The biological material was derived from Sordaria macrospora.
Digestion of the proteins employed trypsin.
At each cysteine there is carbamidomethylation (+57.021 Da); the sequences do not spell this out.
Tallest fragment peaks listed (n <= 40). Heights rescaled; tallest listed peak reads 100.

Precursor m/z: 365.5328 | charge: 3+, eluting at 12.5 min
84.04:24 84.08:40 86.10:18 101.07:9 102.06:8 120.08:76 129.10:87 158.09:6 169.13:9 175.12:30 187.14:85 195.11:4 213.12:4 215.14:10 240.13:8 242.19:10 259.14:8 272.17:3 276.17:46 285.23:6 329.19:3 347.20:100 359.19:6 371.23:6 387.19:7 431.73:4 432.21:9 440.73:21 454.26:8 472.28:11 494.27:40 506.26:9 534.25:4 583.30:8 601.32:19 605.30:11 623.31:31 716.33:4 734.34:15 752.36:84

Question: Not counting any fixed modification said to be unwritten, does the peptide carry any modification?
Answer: None to report.

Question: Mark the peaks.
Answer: E-18 immonium (84.04), K-17 immonium (84.08), L/I immonium (86.10), E immonium (102.06), F immonium (120.08), y1-17 (158.09), y1 (175.12), a2 (187.14), b2 (215.14), internal LK (242.19), y2-17 (259.14), y2 (276.17), y3-18 (329.19), y3 (347.20), internal LKE (371.23), internal KEE (387.19), y7-18(2+) (431.73), y7-17(2+) (432.21), y7(2+) (440.73), b4-18 (454.26), b4 (472.28), y4 (494.27), internal KEEF (534.25), b5-18 (583.30), b5 (601.32), y5 (623.31), y6-18 (734.34), y6 (752.36)

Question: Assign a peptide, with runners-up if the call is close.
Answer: TLKEEFATR - confident

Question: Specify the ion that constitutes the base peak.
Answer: Peak m/z 347.20 -> y3: the last 3 residues (ATR), charge 1+.